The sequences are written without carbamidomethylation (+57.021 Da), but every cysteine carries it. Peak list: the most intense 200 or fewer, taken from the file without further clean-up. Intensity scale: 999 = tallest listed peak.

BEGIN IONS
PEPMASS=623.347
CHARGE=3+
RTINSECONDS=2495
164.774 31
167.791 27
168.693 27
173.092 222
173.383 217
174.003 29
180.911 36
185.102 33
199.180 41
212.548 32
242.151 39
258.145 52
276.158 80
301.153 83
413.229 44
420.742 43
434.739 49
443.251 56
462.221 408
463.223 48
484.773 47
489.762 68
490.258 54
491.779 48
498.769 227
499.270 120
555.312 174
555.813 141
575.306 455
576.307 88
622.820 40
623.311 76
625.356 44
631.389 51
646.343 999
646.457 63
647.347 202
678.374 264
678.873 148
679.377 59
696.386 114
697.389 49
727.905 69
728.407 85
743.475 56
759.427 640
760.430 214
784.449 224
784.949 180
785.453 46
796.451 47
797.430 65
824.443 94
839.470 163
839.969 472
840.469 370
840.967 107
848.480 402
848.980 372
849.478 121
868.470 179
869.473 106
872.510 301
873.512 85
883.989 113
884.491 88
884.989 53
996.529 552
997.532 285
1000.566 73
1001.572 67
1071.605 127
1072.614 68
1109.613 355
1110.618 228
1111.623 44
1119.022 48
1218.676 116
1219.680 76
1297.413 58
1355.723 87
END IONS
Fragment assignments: b2 (173.09), int QL (242.15), y2-H2O (258.15), y2 (276.16), b3 (301.15), b8(2+) (434.74), y4 (462.22), y4 13C (463.22), b9-H2O(2+) (489.76), y9-H2O(2+) (491.78), b9(2+) (498.77), b9(2+) 13C (499.27), b10(2+) (555.31), b10(2+) 13C (555.81), y5 (575.31), y5 13C (576.31), y6 (646.34), y6 13C (647.35), y12(2+) (678.37), y12(2+) 13C (678.87), y12(2+) 13C2 (679.38), y13(2+) (727.91), y13(2+) 13C (728.41), y7 (759.43), y7 13C (760.43), y14(2+) (784.45), y14(2+) 13C (784.95), y14(2+) 13C2 (785.45), b7 (797.43), y15-H2O(2+) (839.47), y15-NH3(2+) (839.97), y15-NH3(2+) 13C (840.47), y15-NH3(2+) 13C2 (840.97), y15(2+) (848.48), y15(2+) 13C (848.98), y15(2+) 13C2 (849.48), b8 (868.47), b8 13C (869.47), y8 (872.51), y8 13C (873.51), y16(2+) (883.99), y16(2+) 13C (884.49), y16(2+) 13C2 (884.99), b9 (996.53), b9 13C (997.53), y9 (1000.57), y9 13C (1001.57), y10 (1071.61), y10 13C (1072.61), b10 (1109.61), b10 13C (1110.62), b10 13C2 (1111.62), y11 (1218.68), y11 13C (1219.68), y12 (1355.72)
Matches:
1) TAQLVHFAQLLAIGEEK, 99%
Elemental formula: C85H138N22O25; Monoisotopic mass: 1867.0203 Da; Bonds covered: 14 of 16; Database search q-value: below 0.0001; Neutral mass: 1867.019 Da

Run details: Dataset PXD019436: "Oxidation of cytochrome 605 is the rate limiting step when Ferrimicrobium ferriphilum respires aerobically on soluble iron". This one is from Ferrimicrobium acidiphilum DSM 19497. Experimental condition: strain: DSM 19497; material: cells. Protease: trypsin. Spectra from Orbitrap Fusion, fragmentation method HCD.